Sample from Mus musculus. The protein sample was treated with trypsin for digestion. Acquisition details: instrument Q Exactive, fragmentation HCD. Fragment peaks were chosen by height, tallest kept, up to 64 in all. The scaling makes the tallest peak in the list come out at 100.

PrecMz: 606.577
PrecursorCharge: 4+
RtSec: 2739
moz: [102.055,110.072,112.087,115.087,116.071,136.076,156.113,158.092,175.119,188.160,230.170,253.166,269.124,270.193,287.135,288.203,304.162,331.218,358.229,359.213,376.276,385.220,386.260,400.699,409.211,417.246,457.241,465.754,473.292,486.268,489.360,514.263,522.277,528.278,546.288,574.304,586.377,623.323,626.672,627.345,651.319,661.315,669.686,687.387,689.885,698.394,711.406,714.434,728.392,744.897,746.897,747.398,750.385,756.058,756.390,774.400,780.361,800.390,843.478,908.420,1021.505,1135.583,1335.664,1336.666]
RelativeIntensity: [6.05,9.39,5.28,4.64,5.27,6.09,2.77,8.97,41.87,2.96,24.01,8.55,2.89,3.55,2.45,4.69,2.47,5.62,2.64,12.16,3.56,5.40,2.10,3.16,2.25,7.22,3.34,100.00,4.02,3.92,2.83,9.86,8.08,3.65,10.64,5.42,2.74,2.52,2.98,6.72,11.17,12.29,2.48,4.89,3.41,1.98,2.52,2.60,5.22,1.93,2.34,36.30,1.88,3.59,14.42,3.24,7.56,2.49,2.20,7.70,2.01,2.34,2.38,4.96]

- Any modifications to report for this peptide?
  Yes. What should be reported: a TMT 6/10/11-plex tag on the N-terminus and a TMT 6/10/11-plex tag on K7.

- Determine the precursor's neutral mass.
  2422.279 Da [(m/z − 1.00728) × 4].

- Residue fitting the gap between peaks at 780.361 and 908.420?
  The gap is 128.059, which matches glutamine (Q), residue mass 128.059.

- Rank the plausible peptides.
  1) (tmt)-EYEEQIK(tmt)DLRDELER - very high

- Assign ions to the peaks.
  175.119 y1; 304.162 y2; 417.246 y3; 546.288 y4; 661.315 y5; 409.211 y6^2; 465.754 y7^2; 359.213 b1; 522.277 b2; 651.319 b3; 780.361 b4; 908.420 b5; 1021.505 b6; 689.885 b7^2; 747.398 b8^2; 626.672 b11^3; 669.686 b12^3; 158.092 y1-17; 287.135 y2-17; 528.278 y4-18; 800.390 y6-17; 400.699 y6-17^2; 457.241 y7-17^2; 514.263 y8-18^2; 331.218 a1; 623.323 a3; 270.193 LR internal; 385.220 DLR internal; 473.292 K(tmt)D internal; 586.377 IK(tmt)D internal; 714.434 QIK(tmt)D internal; 102.055 imm. E; 112.087 imm. R-17; 136.076 imm. Y; 230.170 tag ion

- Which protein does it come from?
  GTPase IMAP family member 4 (Gimap4, Q99JY3), residues 258 to 272.

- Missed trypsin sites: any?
  The sequence shows 2: after K7 and R10.

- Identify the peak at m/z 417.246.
  Assignment for m/z 417.246: y3, i.e. the last 3 residues (LER), charge 1+.

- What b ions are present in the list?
  b1, b2, b3, b4, b5, b6, b7, b8, b11 and b12.